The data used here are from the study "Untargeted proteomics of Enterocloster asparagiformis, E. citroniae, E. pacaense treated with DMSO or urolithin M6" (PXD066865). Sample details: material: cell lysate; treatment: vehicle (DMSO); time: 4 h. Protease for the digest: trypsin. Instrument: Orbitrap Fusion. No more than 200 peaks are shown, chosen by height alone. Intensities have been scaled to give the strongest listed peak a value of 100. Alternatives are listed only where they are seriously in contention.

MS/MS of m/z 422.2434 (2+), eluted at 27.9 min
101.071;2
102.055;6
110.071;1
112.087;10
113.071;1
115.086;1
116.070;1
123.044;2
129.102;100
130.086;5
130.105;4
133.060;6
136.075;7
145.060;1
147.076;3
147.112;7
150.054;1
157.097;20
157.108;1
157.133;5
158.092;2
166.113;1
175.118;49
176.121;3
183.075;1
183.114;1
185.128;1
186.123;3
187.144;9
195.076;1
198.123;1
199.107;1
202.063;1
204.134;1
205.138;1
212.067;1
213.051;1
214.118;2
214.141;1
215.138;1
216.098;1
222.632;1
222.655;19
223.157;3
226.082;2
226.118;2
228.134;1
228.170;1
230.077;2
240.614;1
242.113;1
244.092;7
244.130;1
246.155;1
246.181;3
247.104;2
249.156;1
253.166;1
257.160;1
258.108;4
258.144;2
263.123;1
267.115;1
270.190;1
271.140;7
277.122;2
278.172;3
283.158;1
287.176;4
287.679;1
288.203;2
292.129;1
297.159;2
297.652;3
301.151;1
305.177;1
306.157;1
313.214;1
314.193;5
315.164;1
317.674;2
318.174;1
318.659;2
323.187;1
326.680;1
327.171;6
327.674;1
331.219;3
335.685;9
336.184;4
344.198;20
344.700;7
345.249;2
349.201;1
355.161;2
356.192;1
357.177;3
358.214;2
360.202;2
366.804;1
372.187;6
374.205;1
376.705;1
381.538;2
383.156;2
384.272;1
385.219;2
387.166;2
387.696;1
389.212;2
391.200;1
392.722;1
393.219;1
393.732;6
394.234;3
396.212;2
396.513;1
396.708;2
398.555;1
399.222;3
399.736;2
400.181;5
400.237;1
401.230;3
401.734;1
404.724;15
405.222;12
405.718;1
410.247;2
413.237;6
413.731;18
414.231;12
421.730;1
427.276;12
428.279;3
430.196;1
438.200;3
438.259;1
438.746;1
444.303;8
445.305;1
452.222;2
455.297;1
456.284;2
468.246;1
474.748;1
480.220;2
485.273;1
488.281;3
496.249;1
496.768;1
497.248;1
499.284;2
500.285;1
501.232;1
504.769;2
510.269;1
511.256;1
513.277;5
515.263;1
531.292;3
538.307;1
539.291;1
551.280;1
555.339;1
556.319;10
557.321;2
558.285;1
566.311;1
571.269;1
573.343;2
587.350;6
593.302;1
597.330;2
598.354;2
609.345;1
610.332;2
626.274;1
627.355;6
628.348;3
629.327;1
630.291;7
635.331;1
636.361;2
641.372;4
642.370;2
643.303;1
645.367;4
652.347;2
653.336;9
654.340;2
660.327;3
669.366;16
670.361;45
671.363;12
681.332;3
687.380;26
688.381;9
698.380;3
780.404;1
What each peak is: 102.06 -> imm(E), 112.09 -> imm(R-NH3), 129.10 -> a2, 130.11 -> a2 13C, 157.10 -> b2, 157.11 -> y1-H2O, 158.09 -> y1-NH3, 175.12 -> y1, 176.12 -> y1 13C, 186.12 -> int(VN-CO), 214.12 -> int(VN), 216.10 -> int(NE-CO), 226.08 -> int(NE-H2O), 244.09 -> int(NE), 270.19 -> int(LR), 271.14 -> b3, 278.17 -> y4-H2O++, 287.18 -> y4++, 287.68 -> y4++ 13C, 314.19 -> y2-NH3, 331.22 -> y2, 335.69 -> y5-NH3++, 336.18 -> y5-NH3++ 13C, 344.20 -> y5++, 344.70 -> y5++ 13C, 357.18 -> int(NEL), 372.19 -> a4, 383.16 -> b4-NH3, 385.22 -> y6-NH3++, 393.73 -> y6++, 394.23 -> y6++ 13C, 400.18 -> b4, 413.24 -> p-H2O++, 413.73 -> p-NH3++, 414.23 -> p-NH3++ 13C, 427.28 -> y3-NH3, 428.28 -> y3-NH3 13C, 444.30 -> y3, 445.31 -> y3 13C, 513.28 -> int(NELR), 555.34 -> y4-H2O, 556.32 -> y4-NH3, 557.32 -> y4-NH3 13C, 573.34 -> y4, 641.37 -> a6, 642.37 -> a6 13C, 669.37 -> b6, 670.36 -> y5-NH3, 671.36 -> y5-NH3 13C
Likeliest peptide: GVNELRR
Estimated confidence: 99%
Alternative assignments: -
Mass error: -0.0 ppm
Share of listed intensity explained: 56%
Cleavages seen: 6 of 6
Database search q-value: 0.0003
Observed mass: 842.472 Da
Residues the ladder does not order: none